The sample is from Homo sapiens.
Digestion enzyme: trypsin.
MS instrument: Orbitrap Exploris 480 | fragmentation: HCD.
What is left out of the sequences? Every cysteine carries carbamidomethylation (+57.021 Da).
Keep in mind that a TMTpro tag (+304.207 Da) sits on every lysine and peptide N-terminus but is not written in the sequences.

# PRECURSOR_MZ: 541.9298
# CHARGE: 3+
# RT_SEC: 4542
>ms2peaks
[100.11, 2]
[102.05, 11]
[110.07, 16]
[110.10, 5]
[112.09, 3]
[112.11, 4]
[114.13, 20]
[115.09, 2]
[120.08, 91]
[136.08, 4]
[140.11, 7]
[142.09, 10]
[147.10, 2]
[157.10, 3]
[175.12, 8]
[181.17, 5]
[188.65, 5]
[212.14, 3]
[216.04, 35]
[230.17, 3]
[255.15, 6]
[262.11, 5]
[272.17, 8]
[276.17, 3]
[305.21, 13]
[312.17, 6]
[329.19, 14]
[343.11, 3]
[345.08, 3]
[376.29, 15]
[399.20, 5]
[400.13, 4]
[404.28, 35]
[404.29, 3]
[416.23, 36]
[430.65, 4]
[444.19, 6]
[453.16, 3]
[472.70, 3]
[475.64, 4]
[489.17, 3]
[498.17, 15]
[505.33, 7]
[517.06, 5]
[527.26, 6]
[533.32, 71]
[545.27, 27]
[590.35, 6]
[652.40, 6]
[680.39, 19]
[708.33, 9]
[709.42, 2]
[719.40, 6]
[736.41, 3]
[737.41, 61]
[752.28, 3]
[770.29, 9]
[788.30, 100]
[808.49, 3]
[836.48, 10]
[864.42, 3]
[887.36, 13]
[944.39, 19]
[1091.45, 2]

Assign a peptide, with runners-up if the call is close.
VEFGVY[+79.9663]ESGPR [99%]

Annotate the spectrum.
102.05 is Imm-E, 112.09 is Imm-R-NH3, 120.08 is Imm-F, 136.08 is Imm-Y, 157.10 is int. GV, 175.12 is y1, 216.04 is Imm-Y(ph), 255.15 is y2-NH3, 272.17 is y2, 305.21 is cleaved tag, 312.17 is y3-NH3, 329.19 is y3, 343.11 is int. VY[+79.9663], 376.29 is a1, 399.20 is y4-NH3, 400.13 is int. GVY[+79.9663], 404.28 is b1, 416.23 is y4, 444.19 is y7++, 472.70 is y8++, 505.33 is a2, 527.26 is y5-H2O, 533.32 is b2, 545.27 is y5, 652.40 is a3, 680.39 is b3, 709.42 is a4, 719.40 is b4-H2O, 737.41 is b4, 770.29 is y6-H2O, 788.30 is y6, 808.49 is a5, 836.48 is b5, 887.36 is y7, 944.39 is y8, 1091.45 is y9

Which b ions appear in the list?
b1, b2, b3, b4 and b5.

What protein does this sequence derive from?
Phosphoinositide 3-kinase adapter protein 1 (PIK3AP1, Q6ZUJ8), residues 689 to 699.

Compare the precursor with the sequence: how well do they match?
The calculated m/z comes out at 541.9295, for an error of +0.6 ppm.